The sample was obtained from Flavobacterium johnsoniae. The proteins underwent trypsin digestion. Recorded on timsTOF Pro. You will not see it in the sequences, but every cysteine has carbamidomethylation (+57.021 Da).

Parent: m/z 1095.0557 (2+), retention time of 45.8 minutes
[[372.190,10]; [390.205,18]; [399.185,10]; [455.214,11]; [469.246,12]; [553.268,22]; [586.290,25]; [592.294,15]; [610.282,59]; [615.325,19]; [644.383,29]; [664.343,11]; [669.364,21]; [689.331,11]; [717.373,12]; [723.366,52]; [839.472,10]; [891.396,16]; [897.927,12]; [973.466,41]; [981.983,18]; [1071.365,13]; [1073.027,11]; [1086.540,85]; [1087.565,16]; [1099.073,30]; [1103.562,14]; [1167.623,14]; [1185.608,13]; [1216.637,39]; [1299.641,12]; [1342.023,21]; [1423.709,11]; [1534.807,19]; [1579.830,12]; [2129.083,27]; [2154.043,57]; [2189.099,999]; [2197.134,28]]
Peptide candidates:
#1 LNSTTSTGEIVISYLGYENK [90%]
Modifications: none | Share of listed intensity explained: 77% | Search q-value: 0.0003 | Precursor neutral mass: 2188.097 Da | Order taken from the database: L1-E9, S13-Y14, E18-K20
Fragment annotation:
mz,ion
372.190,y3-H2O
390.205,y3
399.185,b4-NH3
553.268,y4
586.290,b6-H2O
610.282,y5
723.366,y6
891.396,b9
973.466,y8
1086.540,y9
1103.562,b11
1167.623,y10-H2O
1185.608,y10
1216.637,b12
1579.830,b15
2189.099,parent